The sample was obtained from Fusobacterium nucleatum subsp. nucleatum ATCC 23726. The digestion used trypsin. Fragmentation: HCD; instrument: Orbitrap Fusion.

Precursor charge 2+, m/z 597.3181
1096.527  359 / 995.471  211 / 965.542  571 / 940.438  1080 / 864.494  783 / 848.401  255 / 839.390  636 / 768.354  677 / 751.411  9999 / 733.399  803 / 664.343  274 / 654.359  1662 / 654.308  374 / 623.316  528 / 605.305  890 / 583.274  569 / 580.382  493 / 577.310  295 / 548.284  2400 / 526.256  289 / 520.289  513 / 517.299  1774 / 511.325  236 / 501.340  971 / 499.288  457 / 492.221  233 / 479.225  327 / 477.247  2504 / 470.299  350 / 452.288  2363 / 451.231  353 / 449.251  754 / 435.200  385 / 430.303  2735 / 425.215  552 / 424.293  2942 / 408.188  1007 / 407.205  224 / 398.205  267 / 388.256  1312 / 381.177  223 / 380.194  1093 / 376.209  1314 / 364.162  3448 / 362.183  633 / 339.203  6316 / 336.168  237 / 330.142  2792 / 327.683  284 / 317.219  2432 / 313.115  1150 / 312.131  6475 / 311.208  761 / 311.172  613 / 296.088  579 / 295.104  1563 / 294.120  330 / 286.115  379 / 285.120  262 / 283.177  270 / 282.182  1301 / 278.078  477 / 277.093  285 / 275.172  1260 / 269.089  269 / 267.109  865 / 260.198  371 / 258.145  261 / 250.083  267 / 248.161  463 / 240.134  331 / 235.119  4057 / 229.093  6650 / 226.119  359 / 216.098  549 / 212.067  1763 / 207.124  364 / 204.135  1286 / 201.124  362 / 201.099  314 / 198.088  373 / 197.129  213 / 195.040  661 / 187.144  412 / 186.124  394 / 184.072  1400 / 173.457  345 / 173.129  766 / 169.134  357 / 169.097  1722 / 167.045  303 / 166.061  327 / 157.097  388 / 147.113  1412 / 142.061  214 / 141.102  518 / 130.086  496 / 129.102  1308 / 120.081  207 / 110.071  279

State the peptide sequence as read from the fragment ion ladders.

Precursor m/z 597.3181 at 2+ works out to 1192.622 Da neutral mass.

The y ions, taken from the C-terminus, build up from water plus a proton (19.018):
y1 147.113: +128.095 = K
y2 204.135: +57.022 = G
y3 275.172: +71.037 = A
y4 388.256: +113.084 = L/I
y5 517.299: +129.043 = E
y6 654.359: +137.060 = H
y7 751.411: +97.052 = P
y8 864.494: +113.083 = L/I
y9 965.542: +101.048 = T
From the end of the y ladder to the whole peptide (MH+): 228.09 = a gap that may be M + P, or N + N (this step gives no order)

b series, read from the N-terminus, beginning at a proton (1.007):
b2 229.093: +228.086 = a gap that may be M + P, or N + N (this step gives no order)
b3 330.142: +101.049 = T

Reading, N- to C-terminus: <228.086>TLPHELAGK (unresolved stretches are given as masses). L is written for L/I.

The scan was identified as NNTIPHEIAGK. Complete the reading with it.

- NN: calculated 228.086, observed 228.086
Calculated mass 1192.620 Da; observed 1192.622 Da.

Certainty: 0.99
Peak annotations:
751.411	y7
229.093	b2
312.131	b3-H2O
235.119	internal-PH
364.162	internal-PHE
330.142	b3
477.247	internal-IPHE
548.284	internal-PHEIA
517.299	y5
212.067	b2-NH3
654.359	y6
147.113	y1
376.209	y7^2
388.256	y4
129.102	y1-H2O
204.135	y2
275.172	y3
313.115	b3-NH3
380.194	internal-HEI
605.305	internal-PHEIAG
267.109	internal-HE
733.399	y7-H2O
864.494	y8
449.251	internal-TIPH
362.183	internal-HEI-H2O
965.542	y9
425.215	b4-H2O
216.098	internal-NT
130.086	y1-NH3
499.288	y5-H2O
186.124	y2-H2O
198.088	internal-NT-H2O
207.124	internal-PH-CO
451.231	b8-H2O^2
201.099	a2
327.683	y6^2
110.071	immonium H
258.145	y3-NH3